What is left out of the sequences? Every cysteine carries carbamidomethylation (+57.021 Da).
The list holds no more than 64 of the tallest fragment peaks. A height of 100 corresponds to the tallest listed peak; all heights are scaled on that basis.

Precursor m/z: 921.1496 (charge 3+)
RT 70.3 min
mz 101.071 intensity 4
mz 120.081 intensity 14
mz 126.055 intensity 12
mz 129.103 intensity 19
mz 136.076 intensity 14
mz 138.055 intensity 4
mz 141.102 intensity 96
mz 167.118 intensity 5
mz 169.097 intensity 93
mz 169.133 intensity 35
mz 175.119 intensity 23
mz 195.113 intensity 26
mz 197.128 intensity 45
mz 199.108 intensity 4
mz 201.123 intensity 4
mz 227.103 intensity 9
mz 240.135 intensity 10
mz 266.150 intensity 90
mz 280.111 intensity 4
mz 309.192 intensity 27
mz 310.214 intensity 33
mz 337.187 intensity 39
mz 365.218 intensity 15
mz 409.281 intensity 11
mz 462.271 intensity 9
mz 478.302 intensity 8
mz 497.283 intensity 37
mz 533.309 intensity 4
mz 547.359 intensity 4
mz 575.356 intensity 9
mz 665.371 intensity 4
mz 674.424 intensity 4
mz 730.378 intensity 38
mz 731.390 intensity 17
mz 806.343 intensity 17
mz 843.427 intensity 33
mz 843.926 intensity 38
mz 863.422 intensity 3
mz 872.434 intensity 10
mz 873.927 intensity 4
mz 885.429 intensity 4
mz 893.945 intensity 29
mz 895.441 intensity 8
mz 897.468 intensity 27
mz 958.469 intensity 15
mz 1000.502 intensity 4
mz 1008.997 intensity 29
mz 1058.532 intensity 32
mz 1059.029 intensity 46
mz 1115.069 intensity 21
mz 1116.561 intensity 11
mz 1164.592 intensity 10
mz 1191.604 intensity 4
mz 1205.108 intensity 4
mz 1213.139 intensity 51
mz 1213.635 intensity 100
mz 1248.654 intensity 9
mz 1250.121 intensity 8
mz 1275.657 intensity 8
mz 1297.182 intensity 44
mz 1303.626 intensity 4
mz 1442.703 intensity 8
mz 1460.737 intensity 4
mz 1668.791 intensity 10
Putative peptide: APPAPVIVTETPEPAMTSGVYRPPGAR, 99%
Theoretical neutral mass: 2760.4269 Da
Precursor error: +0.0 ppm
Backbone bonds with an ion: 13 of 26
Taxon: Homo sapiens
Measured neutral mass: 2760.427 Da
Labelled peaks:
175.119 y1+ +R
497.283 y5+
730.378 y14++
843.427 y16++ +PE
893.945 y17++ +T
958.469 y18++ +E
1008.997 y19++ +T
1058.532 y20++ +V
1115.069 y21++ +I
1213.139 y23++ +PV
1248.654 y24++ +A
1297.182 y25++ +P
897.468 y26+++ +P
169.097 b2+ +AP
266.150 b3+ +P
337.187 b4+ +A
533.309 b6+ +PV
885.429 y17-NH3++
141.102 a2+
309.192 a4+
167.118 internal PP-CO
169.133 internal PV-CO
195.113 internal PP
197.128 internal PV
199.108 internal TP
201.123 internal VT
227.103 internal PE
310.214 internal PVI
365.218 internal PAPV
409.281 internal PVIV
462.271 internal PPAPV
478.302 internal PAPVI
575.356 internal PPAPVI
136.076 Y immonium
843.926 y16++ isotope
1059.029 y20++ isotope
1213.635 y23++ isotope

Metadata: Sample species: Homo sapiens. Sample conditions: material: primary macrophages; treatment: uninfected; time: 6 h; extract: phosphopeptide enrichment (iron affinity); method: Q Exactive positive DDA top10 HCD, 110 min gradient. Peptide fragmentation: HCD.